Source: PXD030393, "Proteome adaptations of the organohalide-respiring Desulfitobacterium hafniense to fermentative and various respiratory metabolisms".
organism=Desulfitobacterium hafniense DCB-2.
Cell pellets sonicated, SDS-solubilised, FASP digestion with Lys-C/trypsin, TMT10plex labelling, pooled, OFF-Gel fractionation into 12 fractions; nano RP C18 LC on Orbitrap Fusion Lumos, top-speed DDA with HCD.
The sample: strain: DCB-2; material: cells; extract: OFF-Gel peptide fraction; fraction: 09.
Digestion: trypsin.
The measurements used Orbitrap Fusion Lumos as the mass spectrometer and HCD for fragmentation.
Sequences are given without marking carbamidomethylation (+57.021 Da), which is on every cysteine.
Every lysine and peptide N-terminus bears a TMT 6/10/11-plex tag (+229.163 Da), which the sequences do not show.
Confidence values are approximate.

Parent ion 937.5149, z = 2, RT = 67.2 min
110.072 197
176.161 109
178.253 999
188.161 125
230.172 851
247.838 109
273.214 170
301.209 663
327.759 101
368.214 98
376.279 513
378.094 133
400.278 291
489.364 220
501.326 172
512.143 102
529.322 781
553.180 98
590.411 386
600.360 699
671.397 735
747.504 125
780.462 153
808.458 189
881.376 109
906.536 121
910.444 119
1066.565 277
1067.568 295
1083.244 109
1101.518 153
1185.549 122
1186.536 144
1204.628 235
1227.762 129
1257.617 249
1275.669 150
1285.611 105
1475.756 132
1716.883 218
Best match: AVEAAHCCGVTIK (prob. 99%)
Calculated monoisotopic mass: 1872.9956 Da; Precursor mass error: +10.5 ppm; Protein's organism: Desulfitobacterium hafniense; Order not fixed by the main ion series: C8-G9
Fragment matches:
110.072  imm H
230.172  whole tag
273.214  a1
301.209  b1
376.279  y1
378.094  internal CCG
400.278  b2
489.364  y2
501.326  a3
529.322  b3
590.411  y3
600.360  b4
671.397  b5
780.462  a6
808.458  b6
906.536  y6
1066.565  y7
1067.568  y7 13C
1185.549  b9